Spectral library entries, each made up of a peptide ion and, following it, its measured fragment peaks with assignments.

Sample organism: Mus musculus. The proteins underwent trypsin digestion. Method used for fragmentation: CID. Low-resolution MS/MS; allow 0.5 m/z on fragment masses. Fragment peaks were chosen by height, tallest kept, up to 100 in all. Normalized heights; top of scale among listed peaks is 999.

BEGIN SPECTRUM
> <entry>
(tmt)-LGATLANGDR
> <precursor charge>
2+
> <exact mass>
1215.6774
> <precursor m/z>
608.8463
m/z & интенсивность & отнесение \\
1063.78 & 43 &  \\
1062.46 & 184 &  \\
1061.30 & 459 &  \\
1060.26 & 168 &  \\
1059.34 & 423 &  \\
1058.23 & 109 &  \\
1044.21 & 36 &  \\
1043.43 & 155 & b9+i \\
1042.38 & 999 & b9 \\
1041.58 & 83 &  \\
1025.39 & 78 & b9-17 \\
988.49 & 57 &  \\
987.39 & 222 &  \\
945.23 & 37 &  \\
927.19 & 57 &  \\
875.52 & 58 & y9+i \\
874.32 & 994 & y9 \\
870.69 & 56 &  \\
870.04 & 103 &  \\
865.37 & 36 &  \\
859.37 & 48 &  \\
856.65 & 41 &  \\
842.26 & 53 &  \\
829.82 & 65 &  \\
817.26 & 113 & y8 \\
773.11 & 38 &  \\
764.26 & 83 &  \\
760.12 & 35 &  \\
756.19 & 446 & b6 \\
746.25 & 217 & y7 \\
739.70 & 40 &  \\
729.29 & 38 &  \\
728.37 & 58 &  \\
686.75 & 74 &  \\
685.33 & 440 & b5 \\
674.95 & 35 &  \\
667.22 & 99 & b5-18 \\
664.02 & 39 &  \\
657.45 & 71 &  \\
652.98 & 93 &  \\
648.28 & 60 &  \\
646.98 & 46 &  \\
644.96 & 62 &  \\
644.02 & 35 &  \\
616.54 & 44 &  \\
604.22 & 47 &  \\
602.63 & 308 &  \\
601.40 & 150 &  \\
600.37 & 725 &  \\
599.67 & 939 & precursor-18^2 \\
598.90 & 44 &  \\
597.97 & 70 &  \\
596.73 & 94 &  \\
594.19 & 88 &  \\
593.38 & 112 &  \\
591.38 & 196 &  \\
590.63 & 42 &  \\
587.77 & 221 &  \\
586.79 & 454 &  \\
582.97 & 159 &  \\
582.20 & 379 &  \\
579.56 & 70 &  \\
578.75 & 76 &  \\
577.84 & 356 &  \\
576.76 & 80 &  \\
574.29 & 207 &  \\
573.41 & 251 &  \\
572.35 & 235 & b4 \\
570.99 & 72 &  \\
569.65 & 60 &  \\
568.57 & 72 &  \\
566.99 & 39 &  \\
555.86 & 107 &  \\
553.87 & 129 &  \\
551.36 & 72 &  \\
543.87 & 43 &  \\
541.72 & 54 &  \\
535.20 & 38 &  \\
532.15 & 115 & y5 \\
515.14 & 40 & y5-17 \\
512.68 & 38 &  \\
509.96 & 140 &  \\
498.09 & 55 &  \\
489.16 & 78 &  \\
475.02 & 66 &  \\
471.17 & 193 & b3 \\
461.09 & 52 & y4 \\
454.31 & 39 &  \\
444.14 & 98 & y4-17 \\
443.13 & 43 &  \\
427.18 & 110 &  \\
401.18 & 39 & b2+i \\
400.19 & 131 & b2 \\
376.37 & 79 &  \\
358.17 & 42 &  \\
343.29 & 248 & b1 \\
330.20 & 70 &  \\
315.27 & 277 & a1 \\
230.14 & 295 &  \\
175.06 & 113 & y1 \\
END SPECTRUM
Chance of being right: 99%

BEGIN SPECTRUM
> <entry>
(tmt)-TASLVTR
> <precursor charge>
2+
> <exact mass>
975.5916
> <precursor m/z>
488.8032
m/z & интенсивность & отнесение \\
823.19 & 66 &  \\
822.23 & 340 &  \\
821.31 & 442 &  \\
820.22 & 358 &  \\
819.17 & 402 &  \\
818.23 & 279 &  \\
804.17 & 36 &  \\
803.26 & 59 & b6+i \\
802.26 & 484 & b6 \\
801.10 & 34 &  \\
784.32 & 65 & b6-18 \\
783.22 & 27 &  \\
758.29 & 121 &  \\
747.41 & 295 &  \\
702.40 & 47 & b5+i \\
701.29 & 772 & b5 \\
673.25 & 43 &  \\
655.04 & 695 &  \\
653.63 & 635 &  \\
647.15 & 35 & y6+i \\
646.21 & 240 & y6 \\
645.36 & 48 &  \\
637.26 & 44 &  \\
634.09 & 31 &  \\
619.11 & 119 &  \\
618.10 & 89 &  \\
617.40 & 111 &  \\
616.32 & 31 &  \\
608.95 & 308 &  \\
603.32 & 38 & b4+i \\
602.22 & 463 & b4 \\
601.14 & 76 &  \\
599.94 & 63 &  \\
591.66 & 122 &  \\
588.34 & 50 &  \\
585.76 & 44 &  \\
584.14 & 50 & b4-18 \\
576.17 & 27 & y5+i \\
575.18 & 117 & y5 \\
574.14 & 37 &  \\
572.13 & 63 &  \\
563.19 & 31 &  \\
562.44 & 36 &  \\
553.74 & 92 &  \\
552.84 & 47 &  \\
544.47 & 73 &  \\
539.10 & 50 &  \\
532.11 & 35 &  \\
517.14 & 29 &  \\
510.13 & 35 &  \\
505.19 & 34 &  \\
484.44 & 71 &  \\
482.72 & 172 &  \\
479.85 & 999 & precursor-18^2 \\
477.83 & 82 &  \\
476.50 & 52 &  \\
474.71 & 40 &  \\
473.50 & 154 &  \\
472.33 & 45 & b3-18+i \\
471.13 & 321 & b3-18 \\
467.96 & 163 &  \\
466.76 & 750 &  \\
462.66 & 256 &  \\
461.19 & 43 & a3 \\
458.96 & 34 &  \\
457.77 & 81 &  \\
456.00 & 38 &  \\
453.49 & 111 &  \\
449.65 & 45 &  \\
446.40 & 68 &  \\
435.99 & 37 &  \\
432.26 & 52 &  \\
431.48 & 62 &  \\
423.17 & 39 &  \\
414.67 & 85 &  \\
408.75 & 31 &  \\
402.42 & 121 &  \\
401.50 & 146 &  \\
392.60 & 30 &  \\
378.61 & 26 &  \\
377.24 & 57 &  \\
376.28 & 183 &  \\
375.08 & 34 & y3 \\
374.27 & 29 &  \\
359.18 & 39 &  \\
358.20 & 88 &  \\
351.21 & 29 &  \\
331.11 & 138 & b1 \\
330.03 & 26 &  \\
303.16 & 41 & a1 \\
276.16 & 34 & y2 \\
259.12 & 246 &  \\
248.19 & 138 &  \\
231.22 & 38 &  \\
230.23 & 249 &  \\
188.17 & 33 &  \\
176.09 & 38 &  \\
175.07 & 229 & y1 \\
173.27 & 52 &  \\
158.12 & 56 &  \\
END SPECTRUM
Chance of being right: 85%

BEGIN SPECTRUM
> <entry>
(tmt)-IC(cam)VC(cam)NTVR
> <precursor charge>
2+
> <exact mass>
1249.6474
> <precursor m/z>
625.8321
m/z & интенсивность & отнесение \\
1096.56 & 197 &  \\
1095.44 & 144 &  \\
1094.53 & 94 &  \\
1093.55 & 211 &  \\
1092.49 & 96 &  \\
1076.63 & 234 & b7 \\
1058.64 & 53 &  \\
1048.55 & 22 &  \\
1022.44 & 16 &  \\
1021.40 & 85 &  \\
978.58 & 25 & b6+i \\
977.40 & 154 & b6 \\
959.37 & 55 & b6-18 \\
933.48 & 23 &  \\
929.38 & 28 &  \\
909.28 & 59 & y7+i \\
908.32 & 435 & y7 \\
887.48 & 17 &  \\
876.33 & 47 & b5 \\
821.37 & 80 &  \\
785.35 & 20 &  \\
779.36 & 29 &  \\
764.33 & 33 &  \\
763.25 & 21 & b4+i \\
762.22 & 94 & b4 \\
750.52 & 104 &  \\
748.28 & 51 & y6 \\
734.38 & 30 &  \\
733.32 & 42 &  \\
724.74 & 17 &  \\
722.11 & 19 &  \\
700.95 & 116 &  \\
687.20 & 30 &  \\
661.44 & 259 &  \\
649.31 & 73 & y5 \\
636.89 & 24 &  \\
636.22 & 28 &  \\
632.09 & 16 &  \\
630.79 & 66 &  \\
620.18 & 104 &  \\
619.54 & 89 &  \\
617.06 & 534 & precursor-18^2 \\
615.34 & 43 &  \\
614.35 & 60 &  \\
613.59 & 61 &  \\
612.89 & 26 &  \\
611.11 & 88 &  \\
609.38 & 42 &  \\
608.18 & 111 &  \\
605.92 & 19 &  \\
604.21 & 418 &  \\
602.28 & 141 & b3 \\
599.36 & 239 &  \\
598.58 & 21 &  \\
594.40 & 999 &  \\
592.60 & 31 &  \\
590.77 & 183 &  \\
587.82 & 20 &  \\
586.95 & 18 &  \\
585.83 & 45 &  \\
583.24 & 23 &  \\
581.01 & 21 &  \\
580.31 & 139 &  \\
575.66 & 34 &  \\
574.37 & 41 &  \\
573.29 & 92 &  \\
571.91 & 90 &  \\
568.70 & 17 &  \\
566.60 & 20 &  \\
564.69 & 20 &  \\
558.93 & 23 &  \\
557.91 & 34 &  \\
556.45 & 25 &  \\
555.26 & 115 &  \\
549.57 & 20 &  \\
529.79 & 70 &  \\
516.38 & 41 &  \\
515.56 & 51 &  \\
504.33 & 34 & b2+i \\
503.24 & 85 & b2 \\
490.41 & 30 & y4+i \\
489.28 & 175 & y4 \\
487.43 & 42 &  \\
480.38 & 133 &  \\
475.37 & 60 & a2 \\
472.21 & 26 & y4-17 \\
467.42 & 21 &  \\
466.13 & 17 &  \\
458.19 & 18 &  \\
444.21 & 21 &  \\
433.32 & 22 &  \\
430.31 & 54 &  \\
412.33 & 18 &  \\
377.23 & 17 &  \\
376.32 & 89 &  \\
358.17 & 20 &  \\
343.29 & 150 & b1 \\
315.33 & 84 & a1 \\
274.23 & 19 &  \\
230.29 & 159 &  \\
END SPECTRUM
Chance of being right: 99%

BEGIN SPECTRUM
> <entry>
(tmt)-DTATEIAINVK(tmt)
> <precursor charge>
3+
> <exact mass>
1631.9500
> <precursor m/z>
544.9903
m/z & интенсивность & отнесение \\
932.27 & 25 & b7+i \\
931.20 & 88 & b7 \\
860.06 & 33 & b6 \\
773.07 & 12 &  \\
756.11 & 14 &  \\
747.19 & 19 &  \\
738.26 & 10 &  \\
713.10 & 10 &  \\
703.27 & 13 & y4+i \\
702.17 & 48 & y4 \\
686.24 & 22 & y4-17+i \\
685.12 & 118 & y4-17 \\
629.34 & 999 & b10^2 \\
622.11 & 15 &  \\
615.05 & 18 &  \\
600.36 & 25 &  \\
593.86 & 36 &  \\
590.11 & 35 & y3+i \\
589.19 & 242 & y3 \\
586.96 & 11 &  \\
579.77 & 170 & b9^2 \\
573.16 & 10 & y3-17+i \\
572.15 & 115 & y3-17 \\
540.45 & 12 &  \\
539.03 & 202 & precursor-18^3 \\
535.97 & 70 &  \\
534.80 & 11 &  \\
533.88 & 14 &  \\
533.10 & 30 &  \\
532.35 & 14 &  \\
530.36 & 17 &  \\
529.68 & 99 &  \\
528.56 & 32 &  \\
527.54 & 75 &  \\
522.89 & 789 & b8^2 \\
522.16 & 43 &  \\
518.99 & 22 &  \\
518.24 & 28 &  \\
517.12 & 17 &  \\
516.09 & 11 &  \\
514.64 & 41 &  \\
513.70 & 26 & b8-18^2 \\
509.68 & 19 &  \\
508.96 & 11 &  \\
508.36 & 11 &  \\
507.11 & 12 &  \\
499.85 & 15 &  \\
495.99 & 11 &  \\
489.36 & 16 &  \\
487.59 & 16 &  \\
481.69 & 25 &  \\
476.26 & 16 & y2+i \\
475.22 & 128 & y2 \\
473.09 & 13 &  \\
472.16 & 13 &  \\
467.39 & 15 &  \\
466.22 & 523 & b7^2 \\
457.03 & 12 &  \\
447.12 & 15 &  \\
445.17 & 10 &  \\
444.31 & 13 &  \\
435.54 & 16 &  \\
430.74 & 132 & b6^2 \\
416.34 & 18 &  \\
387.13 & 21 & y5^2 \\
378.47 & 24 &  \\
377.16 & 52 & y1+i \\
376.20 & 521 & y1 \\
375.43 & 48 &  \\
351.68 & 74 & y4^2 \\
343.15 & 30 &  \\
295.05 & 22 & y3^2 \\
END SPECTRUM
Chance of being right: 99%

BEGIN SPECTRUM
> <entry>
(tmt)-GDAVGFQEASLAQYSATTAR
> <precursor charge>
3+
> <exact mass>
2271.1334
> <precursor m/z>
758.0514
m/z & интенсивность & отнесение \\
1376.51 & 19 & b12+i \\
1375.55 & 57 & b12 \\
1305.38 & 25 & b11+i \\
1304.42 & 25 & b11 \\
1191.32 & 26 & b10 \\
1174.15 & 27 &  \\
1173.23 & 42 &  \\
1168.32 & 33 & y11 \\
1105.27 & 17 & b9+i \\
1104.37 & 47 & b9 \\
1081.22 & 22 &  \\
1049.29 & 16 &  \\
1040.85 & 94 & b19-18^2 or b19-17^2 \\
1040.22 & 123 &  \\
1005.05 & 249 & b18-18^2 \\
996.19 & 22 &  \\
968.45 & 335 & y9 \\
963.37 & 332 & b17^2 \\
954.77 & 25 &  \\
950.97 & 30 &  \\
950.12 & 55 &  \\
934.01 & 16 &  \\
912.91 & 42 & b16^2 \\
903.98 & 443 & b16-18^2 \\
898.27 & 70 & y8+i \\
897.19 & 222 & y8 \\
880.22 & 30 &  \\
879.05 & 57 &  \\
877.34 & 407 & b15^2 \\
868.56 & 91 & b15-18^2 \\
863.22 & 26 &  \\
835.18 & 26 &  \\
833.87 & 962 & b14^2 \\
831.67 & 16 &  \\
824.87 & 25 &  \\
777.06 & 18 & b6+i \\
776.22 & 72 & b6 \\
770.15 & 54 & y7+i \\
769.14 & 214 & y7 \\
751.98 & 112 &  \\
751.27 & 47 & y7-18 \\
750.61 & 18 &  \\
749.49 & 25 &  \\
748.79 & 45 & y14^2 \\
747.09 & 56 &  \\
745.93 & 999 &  \\
744.62 & 23 &  \\
743.61 & 52 &  \\
743.00 & 49 &  \\
742.15 & 19 &  \\
737.20 & 50 &  \\
736.26 & 40 &  \\
733.06 & 27 &  \\
732.18 & 46 &  \\
731.43 & 59 &  \\
728.39 & 18 &  \\
725.75 & 189 &  \\
724.77 & 36 &  \\
722.71 & 27 &  \\
721.65 & 19 &  \\
709.30 & 18 &  \\
706.30 & 18 &  \\
705.16 & 32 &  \\
703.63 & 19 &  \\
688.32 & 630 & b12^2 \\
687.58 & 51 &  \\
684.50 & 36 &  \\
679.18 & 41 &  \\
671.61 & 16 &  \\
670.38 & 16 &  \\
657.20 & 18 &  \\
652.84 & 170 & b11^2 \\
649.56 & 23 &  \\
643.82 & 836 & b11-18^2 \\
642.80 & 16 &  \\
629.29 & 41 & b5 \\
611.40 & 21 &  \\
607.22 & 43 & y6+i \\
606.16 & 258 & y6 \\
596.20 & 146 & b10^2 \\
589.07 & 20 &  \\
587.96 & 116 &  \\
587.13 & 190 & b10-18^2 \\
586.41 & 17 &  \\
582.20 & 16 &  \\
575.82 & 16 &  \\
572.16 & 49 & b4 \\
553.44 & 24 &  \\
552.66 & 132 & b9^2 \\
552.01 & 16 &  \\
541.22 & 16 &  \\
519.94 & 40 &  \\
519.17 & 240 & y5 \\
517.21 & 148 & b8^2 \\
501.14 & 62 & y5-18 \\
449.23 & 46 &  \\
448.18 & 264 & y4 \\
376.13 & 17 &  \\
347.16 & 103 & y3 \\
246.15 & 37 & y2 \\
END SPECTRUM
Chance of being right: 99%